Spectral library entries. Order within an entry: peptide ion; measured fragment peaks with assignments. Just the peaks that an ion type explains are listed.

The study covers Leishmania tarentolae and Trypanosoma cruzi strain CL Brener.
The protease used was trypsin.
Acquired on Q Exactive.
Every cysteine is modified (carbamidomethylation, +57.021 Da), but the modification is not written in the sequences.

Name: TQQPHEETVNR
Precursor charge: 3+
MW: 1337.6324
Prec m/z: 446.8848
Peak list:
(101.0716 25) Imm-Q
(102.0556 6) Imm-E
(110.0717 26) Imm-H
(175.1192 16) y1
(202.1198 6) a2
(207.1246 12) int PH-CO
(212.1033 20) b2-H2O
(230.1140 47) b2
(235.1194 35) int PH
(239.1137 13) int HE-CO
(257.1247 6) int QQ
(267.1098 8) int HE
(272.1365 7) y2-NH3
(289.1621 17) y2
(388.2311 17) y3
(442.7157 100) y7^2
(482.2378 11) y8-H2O^2
(489.2793 35) y4
(491.2421 69) y8^2
(546.2670 58) y9-H2O^2
(546.7615 70) y9-NH3^2
(610.2957 10) y10-H2O^2
(610.7892 47) y10-NH3^2
(618.3221 50) y5
(729.3519 6) y6-H2O
(747.3650 80) y6
(884.4236 41) y7
(981.4766 30) y8
Estimated confidence: 99%